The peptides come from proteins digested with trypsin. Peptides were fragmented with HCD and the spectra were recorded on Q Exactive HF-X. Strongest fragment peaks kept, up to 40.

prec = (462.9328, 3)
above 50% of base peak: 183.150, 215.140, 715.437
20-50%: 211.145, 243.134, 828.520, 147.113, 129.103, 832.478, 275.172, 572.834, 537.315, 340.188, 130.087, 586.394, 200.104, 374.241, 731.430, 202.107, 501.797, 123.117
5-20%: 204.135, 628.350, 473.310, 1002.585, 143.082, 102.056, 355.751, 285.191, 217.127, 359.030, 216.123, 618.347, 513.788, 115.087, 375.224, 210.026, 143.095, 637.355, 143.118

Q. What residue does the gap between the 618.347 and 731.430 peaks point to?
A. The gap amounts to 113.083; the matching residue is leucine or isoleucine (L/I) at residue mass 113.084.

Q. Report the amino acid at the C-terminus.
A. Lysine, i.e. K.

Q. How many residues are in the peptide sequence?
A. 13 residues long.

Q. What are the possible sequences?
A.
1) LEAAGLTLKDVEK [99%]

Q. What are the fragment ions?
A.
m/z 102.056: Imm-E
m/z 129.103: y(1)-H2O
m/z 130.087: y(1)-NH3
m/z 147.113: y(1)
m/z 200.104: int AAG
m/z 215.140: a(2)
m/z 243.134: b(2)
m/z 375.224: y(3)
m/z 501.797: y(9)²⁺
m/z 537.315: y(10)²⁺
m/z 572.834: y(11)²⁺
m/z 618.347: y(5)
m/z 628.350: y(12)-H2O²⁺
m/z 637.355: y(12)²⁺
m/z 731.430: y(6)
m/z 832.478: y(7)
m/z 1002.585: y(9)

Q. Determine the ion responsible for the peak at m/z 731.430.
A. m/z 731.430 represents y(6), namely the last 6 residues (LKDVEK), charge 1+.